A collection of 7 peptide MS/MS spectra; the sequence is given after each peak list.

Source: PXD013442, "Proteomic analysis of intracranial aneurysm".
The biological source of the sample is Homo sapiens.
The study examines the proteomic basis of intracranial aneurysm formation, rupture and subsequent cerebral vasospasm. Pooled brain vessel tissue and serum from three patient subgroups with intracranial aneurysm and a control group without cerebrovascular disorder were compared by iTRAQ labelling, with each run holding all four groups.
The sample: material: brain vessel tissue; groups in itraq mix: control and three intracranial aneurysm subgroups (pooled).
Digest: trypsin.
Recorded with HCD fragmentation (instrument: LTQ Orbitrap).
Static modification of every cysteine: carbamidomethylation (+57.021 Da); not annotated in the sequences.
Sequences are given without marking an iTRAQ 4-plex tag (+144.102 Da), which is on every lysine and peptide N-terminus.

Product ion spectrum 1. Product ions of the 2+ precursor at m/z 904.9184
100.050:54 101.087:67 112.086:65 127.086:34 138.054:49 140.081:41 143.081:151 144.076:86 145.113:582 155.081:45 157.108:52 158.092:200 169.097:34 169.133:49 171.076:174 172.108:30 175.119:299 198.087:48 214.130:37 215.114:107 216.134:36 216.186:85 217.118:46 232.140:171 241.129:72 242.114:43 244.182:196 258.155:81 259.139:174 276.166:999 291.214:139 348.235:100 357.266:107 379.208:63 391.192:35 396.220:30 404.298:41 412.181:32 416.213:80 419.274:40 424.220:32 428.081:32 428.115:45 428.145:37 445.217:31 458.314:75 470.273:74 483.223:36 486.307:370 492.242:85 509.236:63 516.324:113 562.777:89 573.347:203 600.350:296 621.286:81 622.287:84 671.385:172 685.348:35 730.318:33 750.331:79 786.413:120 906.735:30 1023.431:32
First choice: VIENADGSEEETDTR, probability 99%
Mods: only the fixed ones | Matched intensity: 51% | Protein match: Myosin-11 (MYH11, P35749)
Marked peaks: y2 276.166, b3 486.307, y1 175.119, b4 600.350, y1-17 158.092, b1 244.182, y2-17 259.139, b5 671.385, b6 786.413, b2 357.266, y4 492.242, a1 216.186, y5 621.286, y2-18 258.155, y6 750.331, a3 458.314, R-17 immonium 112.086, y1-18 157.108, y3 391.192, y9 1023.431

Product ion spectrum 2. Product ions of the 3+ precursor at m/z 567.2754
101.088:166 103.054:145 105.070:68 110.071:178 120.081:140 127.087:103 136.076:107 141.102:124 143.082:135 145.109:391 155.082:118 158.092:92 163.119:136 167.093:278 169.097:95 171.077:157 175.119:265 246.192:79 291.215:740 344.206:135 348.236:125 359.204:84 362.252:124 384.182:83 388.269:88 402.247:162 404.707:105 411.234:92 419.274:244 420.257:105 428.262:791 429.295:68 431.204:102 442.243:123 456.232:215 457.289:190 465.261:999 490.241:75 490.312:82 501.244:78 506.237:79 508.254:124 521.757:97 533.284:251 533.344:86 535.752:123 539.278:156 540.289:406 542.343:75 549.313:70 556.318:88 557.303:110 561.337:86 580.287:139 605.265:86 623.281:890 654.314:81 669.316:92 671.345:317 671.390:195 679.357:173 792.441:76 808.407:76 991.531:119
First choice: FESDPATHNEPGVR, probability 99%
Mods: only the fixed ones | Matched intensity: 34% | Protein match: Septin-11 (SEPTIN11, Q9NVA2)
Marked peaks: b4 623.281, y4 428.262, intact tag 145.109, y6 671.345, y1 175.119, H immonium 110.071, y10^2 539.278, F immonium 120.081, b3 508.254, y5 557.303, y7^2 404.707, y4-17 411.234, y1-17 158.092, b4-18 605.265, b8-18^2 506.237, y7 808.407, b3-18 490.241

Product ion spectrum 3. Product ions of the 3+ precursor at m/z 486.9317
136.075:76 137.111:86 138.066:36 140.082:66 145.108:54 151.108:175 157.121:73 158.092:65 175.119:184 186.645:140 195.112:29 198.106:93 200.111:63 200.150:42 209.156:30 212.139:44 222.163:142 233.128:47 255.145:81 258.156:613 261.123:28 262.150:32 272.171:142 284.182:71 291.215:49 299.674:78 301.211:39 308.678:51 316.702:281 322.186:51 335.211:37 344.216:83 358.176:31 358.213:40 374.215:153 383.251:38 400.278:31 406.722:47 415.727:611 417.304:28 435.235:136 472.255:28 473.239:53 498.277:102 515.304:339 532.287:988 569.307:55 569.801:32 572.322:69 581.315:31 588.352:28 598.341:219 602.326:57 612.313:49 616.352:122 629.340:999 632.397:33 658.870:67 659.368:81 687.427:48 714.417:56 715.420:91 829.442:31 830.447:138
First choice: RVDTVDPPYPR, probability 99%
Mods: only the fixed ones | Matched intensity: 72% | Protein match: Vitronectin (VTN, P04004)
Marked peaks: y5 629.340, y4 532.287, b3^2 258.156, b6^2 415.727, b3 515.304, b4-18 598.341, y1 175.119, b1^2 151.108, y2 272.171, b6 830.447, y3 435.235, b4 616.352, b3-17 498.277, b5 715.420, y2-17 255.145, b4-18^2 299.674, Y immonium 136.075, y1-17 158.092, intact tag 145.108, b4^2 308.678, y5-17 612.313, a5 687.427, b6-18^2 406.722, int PY-28 233.128, b5^2 358.213, b1 301.211, b2-17 383.251, int PPY 358.176, b2 400.278, int PP 195.112, int PY 261.123

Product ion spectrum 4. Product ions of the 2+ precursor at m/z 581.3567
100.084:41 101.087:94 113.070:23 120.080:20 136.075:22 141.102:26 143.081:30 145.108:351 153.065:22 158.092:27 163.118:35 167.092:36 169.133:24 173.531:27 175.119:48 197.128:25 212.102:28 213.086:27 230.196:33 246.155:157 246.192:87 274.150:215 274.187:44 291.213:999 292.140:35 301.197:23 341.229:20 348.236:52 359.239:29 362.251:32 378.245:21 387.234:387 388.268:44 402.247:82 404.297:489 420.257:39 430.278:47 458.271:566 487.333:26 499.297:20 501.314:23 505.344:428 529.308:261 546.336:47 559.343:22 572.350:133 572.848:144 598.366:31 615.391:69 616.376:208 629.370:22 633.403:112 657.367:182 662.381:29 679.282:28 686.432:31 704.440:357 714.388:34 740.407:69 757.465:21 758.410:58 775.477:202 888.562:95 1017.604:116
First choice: ELAAQTIK, probability 99%
Mods: only the fixed ones | Matched intensity: 81% | Protein match: Inter-alpha-trypsin inhibitor heavy chain H1 (ITIH1, P19827)
Marked peaks: y1 291.213, b3 458.271, y2 404.297, y3 505.344, b2 387.234, y5 704.440, intact tag 145.108, b4 529.308, b1 274.150, y4-17 616.376, y6 775.477, b5 657.367, a1 246.155, prec-18^2 M+1 572.848, prec-18^2 572.350, y4 633.403, y7 888.562, y4-18 615.391, b6-18 740.407, b6 758.410, a3 430.278, y1-17 274.187, y5-18 686.432, int AA 143.081, a2 359.239, y3-18 487.333, a4 501.314, a5 629.370, y6-18 757.465

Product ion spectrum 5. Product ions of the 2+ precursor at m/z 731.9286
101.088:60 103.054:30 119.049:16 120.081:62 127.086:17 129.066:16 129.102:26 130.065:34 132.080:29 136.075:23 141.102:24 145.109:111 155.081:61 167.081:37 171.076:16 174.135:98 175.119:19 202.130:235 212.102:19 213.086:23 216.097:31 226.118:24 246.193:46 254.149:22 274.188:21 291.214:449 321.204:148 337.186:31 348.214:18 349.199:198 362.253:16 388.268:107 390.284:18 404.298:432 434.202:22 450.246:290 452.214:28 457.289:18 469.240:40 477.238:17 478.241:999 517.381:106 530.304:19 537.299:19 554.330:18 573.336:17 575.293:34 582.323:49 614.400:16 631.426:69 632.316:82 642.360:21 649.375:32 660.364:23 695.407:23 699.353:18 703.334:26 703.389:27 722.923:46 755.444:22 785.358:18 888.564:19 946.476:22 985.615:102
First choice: GFEPGVTNILK, probability 99%
Mods: only the fixed ones | Matched intensity: 79% | Protein match: Periostin (POSTN, Q15063)
Marked peaks: b3 478.241, y1 291.214, y2 404.298, a3 450.246, b1 202.130, b2 349.199, a2 321.204, intact tag 145.109, y3 517.381, y8 985.615, a1 174.135, b5 632.316, y4 631.426, F immonium 120.081, int PG 155.081, int PGVTNI 582.323, prec-18^2 722.923, int PGVTN 469.240, b4 575.293, int TN 216.097, int PGV 254.149, b8 946.476, y1-17 274.188, y7 888.564, int PG-28 127.086, y4-17 614.400

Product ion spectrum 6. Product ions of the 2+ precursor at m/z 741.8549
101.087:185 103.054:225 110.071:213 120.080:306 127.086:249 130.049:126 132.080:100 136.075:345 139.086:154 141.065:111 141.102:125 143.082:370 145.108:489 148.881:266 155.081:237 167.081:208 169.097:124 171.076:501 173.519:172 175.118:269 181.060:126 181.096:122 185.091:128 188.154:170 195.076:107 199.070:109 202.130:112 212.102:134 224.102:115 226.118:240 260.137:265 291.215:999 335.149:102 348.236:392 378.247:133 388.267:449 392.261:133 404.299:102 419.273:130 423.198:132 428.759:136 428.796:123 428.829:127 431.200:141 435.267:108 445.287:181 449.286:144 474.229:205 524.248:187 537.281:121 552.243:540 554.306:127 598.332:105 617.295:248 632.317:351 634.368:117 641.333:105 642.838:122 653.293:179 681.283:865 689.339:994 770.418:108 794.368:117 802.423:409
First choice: DYEEIGPSICR, probability 99%
Mods: only the fixed ones | Matched intensity: 35% | Protein match: Actin-related protein 3 (ACTR3, P61158)
Marked peaks: y6 689.339, b4 681.283, b3 552.243, intact tag 145.108, y7 802.423, y5 632.317, Y immonium 136.075, y1 175.118, b1 260.137, a3 524.248, a4 653.293, b2 423.198, b5 794.368, y2 335.149

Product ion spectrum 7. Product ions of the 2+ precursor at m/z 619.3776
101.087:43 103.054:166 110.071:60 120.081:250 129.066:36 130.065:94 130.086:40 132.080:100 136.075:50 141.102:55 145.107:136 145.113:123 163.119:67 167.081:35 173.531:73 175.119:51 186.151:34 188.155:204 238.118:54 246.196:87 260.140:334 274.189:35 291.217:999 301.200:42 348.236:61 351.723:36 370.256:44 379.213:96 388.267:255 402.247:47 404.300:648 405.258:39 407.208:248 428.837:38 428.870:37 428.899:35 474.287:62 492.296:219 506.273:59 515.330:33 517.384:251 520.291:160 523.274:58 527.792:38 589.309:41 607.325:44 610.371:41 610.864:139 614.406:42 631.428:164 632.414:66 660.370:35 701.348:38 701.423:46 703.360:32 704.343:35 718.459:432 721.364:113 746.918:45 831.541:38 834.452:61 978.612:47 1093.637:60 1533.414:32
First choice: DFISNLLK, probability 90%
Mods: only the fixed ones | Matched intensity: 62% | Protein match: Myosin light chain kinase, smooth muscle (MYLK, Q15746)
Marked peaks: y1 291.217, y2 404.300, y5 718.459, b1 260.140, y3 517.384, F immonium 120.081, b2 407.208, a3 492.296, y4 631.428, b3 520.291, prec-17^2 610.864, b5 721.364, a2 379.213, b6 834.452, y7 978.612, b4 607.325, y4-17 614.406, b4-18 589.309, prec-18^2 610.371, y6 831.541, b5-17 704.343, y1-17 274.189, b5-18 703.360